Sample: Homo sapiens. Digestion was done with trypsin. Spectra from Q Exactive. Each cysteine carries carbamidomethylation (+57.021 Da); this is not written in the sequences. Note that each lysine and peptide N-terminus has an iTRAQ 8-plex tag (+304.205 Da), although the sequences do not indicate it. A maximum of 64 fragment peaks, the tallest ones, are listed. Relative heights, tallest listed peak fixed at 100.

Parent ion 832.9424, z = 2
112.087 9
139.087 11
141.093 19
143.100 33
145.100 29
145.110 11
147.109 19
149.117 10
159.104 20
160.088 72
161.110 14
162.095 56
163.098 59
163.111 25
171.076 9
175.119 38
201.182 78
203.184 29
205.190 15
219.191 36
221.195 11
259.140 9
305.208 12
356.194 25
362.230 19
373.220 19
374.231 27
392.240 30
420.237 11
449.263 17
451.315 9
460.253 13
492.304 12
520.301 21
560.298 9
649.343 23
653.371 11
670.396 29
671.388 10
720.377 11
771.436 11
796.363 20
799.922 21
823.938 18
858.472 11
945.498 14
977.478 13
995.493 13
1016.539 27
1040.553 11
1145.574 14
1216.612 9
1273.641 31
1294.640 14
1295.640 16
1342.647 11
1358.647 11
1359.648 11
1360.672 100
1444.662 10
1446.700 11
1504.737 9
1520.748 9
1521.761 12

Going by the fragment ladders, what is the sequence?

A precursor at m/z 832.9424 with charge 2+ means a neutral mass of 1663.870 Da.

y ladder as read from the C-terminus, with water plus a proton (19.018) as the base:
y1 175.119: +156.101 = R
y3 373.220: +198.101 = a gap that fits P + T (order open)
y4 460.253: +87.033 = S
y6 670.396: +210.143 = a gap that fits L/I + P (order open)
y7 771.436: +101.040 = T
y8 858.472: +87.036 = S
y9 945.498: +87.026 = S
y10 1016.539: +71.041 = A
y11 1145.574: +129.035 = tentatively E
y12 1216.612: +71.038 = A
y13 1273.641: +57.029 = G
What remains between the final y ion and the whole peptide (MH+)? 391.24 = S with the terminal +304.21

Reading the b ions from the N-terminus, with a proton (1.007) as the start:
b1 392.240: +391.233 = S with the terminal +304.21
b2 449.263: +57.023 = G
b3 520.301: +71.038 = A
b4 649.343: +129.042 = tentatively E
b5 720.377: +71.034 = A
b ion 995.493: +275.116 = a gap that fits F + Q (order open)

These singly charged ions give only part of the sequence: SGA[129.042]ASST[210.143]S[198.101]R.

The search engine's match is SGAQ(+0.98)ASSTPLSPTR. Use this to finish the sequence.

129.042: Q(+0.98), 129.043 by calculation
210.143: PL, 210.137 by calculation
198.101: PT, 198.100 by calculation
Calculated mass 1663.868 Da; observed 1663.870 Da.

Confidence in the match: 0.99
Annotation:
175.119 y1
1273.641 y13
392.240 b1
670.396 y6
1016.539 y10
356.194 y3-NH3
649.343 b4
520.301 b3
373.220 y3
823.938 p-H2O²⁺
449.263 b2
945.498 y9
1145.574 y11
460.253 y4
995.493 b8
977.478 b8-H2O
492.304 a3
720.377 b5
653.371 y6-NH3
771.436 y7
858.472 y8
1216.612 y12
112.087 imm R-NH3
259.140 y2-NH3